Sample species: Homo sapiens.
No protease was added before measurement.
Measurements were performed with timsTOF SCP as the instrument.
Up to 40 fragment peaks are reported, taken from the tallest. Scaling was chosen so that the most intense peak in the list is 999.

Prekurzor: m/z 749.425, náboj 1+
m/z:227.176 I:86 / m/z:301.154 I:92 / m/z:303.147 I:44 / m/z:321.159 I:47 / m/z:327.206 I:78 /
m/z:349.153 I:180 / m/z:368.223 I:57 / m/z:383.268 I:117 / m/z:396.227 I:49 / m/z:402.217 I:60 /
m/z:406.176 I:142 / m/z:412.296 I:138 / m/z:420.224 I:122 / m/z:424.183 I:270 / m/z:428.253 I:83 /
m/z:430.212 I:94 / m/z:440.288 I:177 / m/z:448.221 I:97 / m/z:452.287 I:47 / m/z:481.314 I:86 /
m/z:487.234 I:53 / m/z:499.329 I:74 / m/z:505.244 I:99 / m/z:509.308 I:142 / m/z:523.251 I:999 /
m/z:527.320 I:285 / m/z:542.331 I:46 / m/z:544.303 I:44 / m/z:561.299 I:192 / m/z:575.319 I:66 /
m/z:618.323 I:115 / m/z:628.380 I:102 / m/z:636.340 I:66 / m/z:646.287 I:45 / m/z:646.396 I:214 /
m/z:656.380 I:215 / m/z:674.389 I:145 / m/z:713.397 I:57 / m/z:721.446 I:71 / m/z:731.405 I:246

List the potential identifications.
LIVGGSFG
Confidence in the match: 95%

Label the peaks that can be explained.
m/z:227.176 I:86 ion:b2+ / m/z:301.154 I:92 ion:int VGGS / m/z:303.147 I:44 ion:? / m/z:321.159 I:47 ion:? / m/z:327.206 I:78 ion:int IVGG /
m/z:349.153 I:180 ion:y4-H2O+ / m/z:368.223 I:57 ion:? / m/z:383.268 I:117 ion:b4+ / m/z:396.227 I:49 ion:? / m/z:402.217 I:60 ion:? /
m/z:406.176 I:142 ion:y5-H2O+ / m/z:412.296 I:138 ion:a5+ / m/z:420.224 I:122 ion:? / m/z:424.183 I:270 ion:y5+ / m/z:428.253 I:83 ion:? /
m/z:430.212 I:94 ion:? / m/z:440.288 I:177 ion:b5+ / m/z:448.221 I:97 ion:? / m/z:452.287 I:47 ion:? / m/z:481.314 I:86 ion:? /
m/z:487.234 I:53 ion:? / m/z:499.329 I:74 ion:a6+ / m/z:505.244 I:99 ion:y6-H2O+ / m/z:509.308 I:142 ion:b6-H2O+ / m/z:523.251 I:999 ion:y6+ /
m/z:527.320 I:285 ion:b6+ / m/z:542.331 I:46 ion:? / m/z:544.303 I:44 ion:? / m/z:561.299 I:192 ion:? / m/z:575.319 I:66 ion:? /
m/z:618.323 I:115 ion:y7-H2O+ / m/z:628.380 I:102 ion:? / m/z:636.340 I:66 ion:y7+ / m/z:646.287 I:45 ion:? / m/z:646.396 I:214 ion:a7+ /
m/z:656.380 I:215 ion:b7-H2O+ / m/z:674.389 I:145 ion:b7+ / m/z:713.397 I:57 ion:? / m/z:721.446 I:71 ion:? / m/z:731.405 I:246 ion:p-H2O+

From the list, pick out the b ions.
b2, b4, b5, b6 and b7.

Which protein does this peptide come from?
Cytochrome c oxidase assembly protein COX16 homolog, mitochondrial (COX16, Q9P0S2), residues 25 to 32.